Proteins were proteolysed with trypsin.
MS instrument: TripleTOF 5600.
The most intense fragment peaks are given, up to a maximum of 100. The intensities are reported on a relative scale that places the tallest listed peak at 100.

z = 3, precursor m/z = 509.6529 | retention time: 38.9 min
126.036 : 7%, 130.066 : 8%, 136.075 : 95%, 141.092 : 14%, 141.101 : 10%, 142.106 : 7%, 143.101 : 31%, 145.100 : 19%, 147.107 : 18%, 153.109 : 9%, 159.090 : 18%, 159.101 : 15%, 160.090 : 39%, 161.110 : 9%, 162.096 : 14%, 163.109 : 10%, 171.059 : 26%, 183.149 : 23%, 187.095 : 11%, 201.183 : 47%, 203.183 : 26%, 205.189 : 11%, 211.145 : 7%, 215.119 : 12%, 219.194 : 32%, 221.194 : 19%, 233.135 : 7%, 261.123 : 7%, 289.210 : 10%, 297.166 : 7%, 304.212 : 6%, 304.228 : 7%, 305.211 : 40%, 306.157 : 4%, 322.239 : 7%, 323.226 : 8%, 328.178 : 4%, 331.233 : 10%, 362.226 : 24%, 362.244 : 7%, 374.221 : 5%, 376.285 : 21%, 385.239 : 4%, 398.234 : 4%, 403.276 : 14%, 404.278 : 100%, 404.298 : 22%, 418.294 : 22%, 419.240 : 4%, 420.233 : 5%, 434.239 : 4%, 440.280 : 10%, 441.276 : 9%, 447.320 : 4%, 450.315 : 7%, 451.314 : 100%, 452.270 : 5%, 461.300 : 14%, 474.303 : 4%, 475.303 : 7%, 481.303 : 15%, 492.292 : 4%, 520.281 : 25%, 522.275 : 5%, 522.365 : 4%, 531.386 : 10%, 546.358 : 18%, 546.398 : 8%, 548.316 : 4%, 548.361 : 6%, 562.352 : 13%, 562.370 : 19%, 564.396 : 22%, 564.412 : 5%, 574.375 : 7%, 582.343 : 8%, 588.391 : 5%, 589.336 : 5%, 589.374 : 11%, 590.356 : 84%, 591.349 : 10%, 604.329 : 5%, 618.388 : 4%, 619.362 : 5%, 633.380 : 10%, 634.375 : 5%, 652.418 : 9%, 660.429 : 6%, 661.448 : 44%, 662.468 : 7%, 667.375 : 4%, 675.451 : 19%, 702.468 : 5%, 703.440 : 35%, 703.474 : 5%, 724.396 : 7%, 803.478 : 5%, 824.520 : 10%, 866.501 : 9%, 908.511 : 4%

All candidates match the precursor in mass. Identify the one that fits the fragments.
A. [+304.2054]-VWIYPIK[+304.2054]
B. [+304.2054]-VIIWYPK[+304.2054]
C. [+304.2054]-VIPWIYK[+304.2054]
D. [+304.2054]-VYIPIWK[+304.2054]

A, [+304.2054]-VWIYPIK[+304.2054]. Per candidate, the matched b and y ions number 10 for A, 4 for B, 3 for C and 3 for D.

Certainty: high, 99%
Annotation: 136.075 = imm Y, 159.090 = imm W, 305.211 = whole tag, 331.233 = y3 2+, 376.285 = a1, 404.278 = b1, 451.314 = y1, 562.352 = y6 2+, 562.370 = a2, 564.396 = y2, 590.356 = b2, 661.448 = y3, 675.451 = a3, 703.440 = b3, 824.520 = y4, 866.501 = b4